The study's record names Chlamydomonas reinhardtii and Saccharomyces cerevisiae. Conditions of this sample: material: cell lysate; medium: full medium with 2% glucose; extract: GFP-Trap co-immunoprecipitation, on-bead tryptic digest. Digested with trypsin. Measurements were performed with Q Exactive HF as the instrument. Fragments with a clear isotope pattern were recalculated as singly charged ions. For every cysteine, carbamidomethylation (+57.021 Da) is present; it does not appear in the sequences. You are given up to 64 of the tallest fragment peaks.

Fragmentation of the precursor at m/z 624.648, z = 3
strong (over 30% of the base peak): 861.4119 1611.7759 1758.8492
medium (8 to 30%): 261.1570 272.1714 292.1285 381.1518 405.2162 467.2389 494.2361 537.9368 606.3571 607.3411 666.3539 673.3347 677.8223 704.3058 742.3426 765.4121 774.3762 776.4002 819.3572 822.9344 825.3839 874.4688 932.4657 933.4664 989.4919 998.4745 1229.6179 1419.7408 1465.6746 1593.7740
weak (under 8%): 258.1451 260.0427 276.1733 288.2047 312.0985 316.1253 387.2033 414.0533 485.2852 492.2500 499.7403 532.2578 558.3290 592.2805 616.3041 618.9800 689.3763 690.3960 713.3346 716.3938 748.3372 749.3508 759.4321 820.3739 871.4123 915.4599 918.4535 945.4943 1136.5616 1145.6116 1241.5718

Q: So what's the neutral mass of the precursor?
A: Neutral mass: 1870.922 Da; formula: (m/z − 1.00728) × 3.

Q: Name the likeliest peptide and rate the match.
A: IFKEINEHSTSYTFR, 99%

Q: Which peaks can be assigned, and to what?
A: [(258.1451, "KE internal"), (261.1570, "b2"), (276.1733, "FK internal"), (381.1518, "NEH internal"), (387.2033, "FKE-H2O internal"), (405.2162, "FKE internal"), (494.2361, "INEH internal"), (499.7403, "y8(2+)"), (618.9800, "p-NH3(3+)"), (673.3347, "y5"), (677.8223, "y11(2+)"), (742.3426, "y12(2+)"), (774.3762, "y6"), (861.4119, "y7"), (871.4123, "y14-NH3(2+)"), (874.4688, "b7"), (998.4745, "y8"), (1241.5718, "y10"), (1465.6746, "y12-H2O"), (1593.7740, "y13-H2O"), (1611.7759, "y13"), (1758.8492, "y14")]

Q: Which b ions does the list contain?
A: b2 and b7.

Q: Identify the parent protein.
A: Fatty acid synthase subunit beta (FAS1, P07149, Saccharomyces cerevisiae), residues 1751 to 1765.

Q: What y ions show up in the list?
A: y5, y6, y7, y8, y10, y11, y12, y13 and y14.